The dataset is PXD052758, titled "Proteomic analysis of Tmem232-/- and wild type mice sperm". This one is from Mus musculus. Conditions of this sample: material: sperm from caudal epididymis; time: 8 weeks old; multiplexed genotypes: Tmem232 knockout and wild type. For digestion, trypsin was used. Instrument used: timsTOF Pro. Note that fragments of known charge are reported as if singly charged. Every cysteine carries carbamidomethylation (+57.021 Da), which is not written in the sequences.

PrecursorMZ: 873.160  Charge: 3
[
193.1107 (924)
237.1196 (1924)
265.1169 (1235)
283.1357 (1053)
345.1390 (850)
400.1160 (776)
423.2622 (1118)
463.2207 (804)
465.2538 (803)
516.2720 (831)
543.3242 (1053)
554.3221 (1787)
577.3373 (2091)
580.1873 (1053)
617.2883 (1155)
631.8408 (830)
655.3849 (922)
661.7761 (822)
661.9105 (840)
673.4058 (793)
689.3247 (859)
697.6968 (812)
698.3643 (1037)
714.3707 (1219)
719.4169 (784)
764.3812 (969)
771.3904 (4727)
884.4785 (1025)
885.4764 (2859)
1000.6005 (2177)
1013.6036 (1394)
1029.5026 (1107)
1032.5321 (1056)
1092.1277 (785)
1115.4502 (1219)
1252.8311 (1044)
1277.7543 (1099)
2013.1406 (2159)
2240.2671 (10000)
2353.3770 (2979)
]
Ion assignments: 237.1196: a2, 265.1169: b2, 516.2720: y9++, 714.3707: y6, 771.3904: y7, 884.4785: y8, 885.4764: b9-H2O, 1092.1277: y20++, 2013.1406: y18, 2240.2671: y21
Proposed sequence: TYLGGIIQGFKVVPIFIGCPPGKR
Certainty: 90%
PTMs: only the fixed ones | Elemental formula: C124H197N31O29S | Calculated mass: 2616.4614 Da | Matched intensity: 44% | Species: Mus musculus | Stretches of unproven order: T1-Y2, G5-I6, I7-I15, C19-R24